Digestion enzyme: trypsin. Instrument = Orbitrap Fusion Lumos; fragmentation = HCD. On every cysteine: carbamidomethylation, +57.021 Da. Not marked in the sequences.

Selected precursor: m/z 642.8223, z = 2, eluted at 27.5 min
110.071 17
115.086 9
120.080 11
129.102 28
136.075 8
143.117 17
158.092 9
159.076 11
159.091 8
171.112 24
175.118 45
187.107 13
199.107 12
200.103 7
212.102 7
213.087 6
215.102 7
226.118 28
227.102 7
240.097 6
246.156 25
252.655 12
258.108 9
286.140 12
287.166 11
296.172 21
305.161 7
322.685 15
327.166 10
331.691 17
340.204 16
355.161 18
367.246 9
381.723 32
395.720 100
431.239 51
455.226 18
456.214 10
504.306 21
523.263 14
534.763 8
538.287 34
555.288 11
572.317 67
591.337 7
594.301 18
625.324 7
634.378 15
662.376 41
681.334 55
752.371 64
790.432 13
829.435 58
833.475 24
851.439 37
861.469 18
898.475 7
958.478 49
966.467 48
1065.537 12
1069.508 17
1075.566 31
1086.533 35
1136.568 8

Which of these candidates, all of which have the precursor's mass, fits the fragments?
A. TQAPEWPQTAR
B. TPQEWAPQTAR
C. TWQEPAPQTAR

Result: B, TPQEWAPQTAR. Matching b and y ions: 3 for A, 9 for B and 3 for C.

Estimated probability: 0.99
Peak identities:
175.118,y1
246.156,y2
572.317,y5
829.435,y7
958.478,y8
1086.533,y9
199.107,b2
327.166,b3
456.214,b4
158.092,y1-NH3
555.288,y5-NH3
1069.508,y9-NH3
534.763,y9-H2O++
171.112,a2
355.161,int. PQE
159.091,imm. W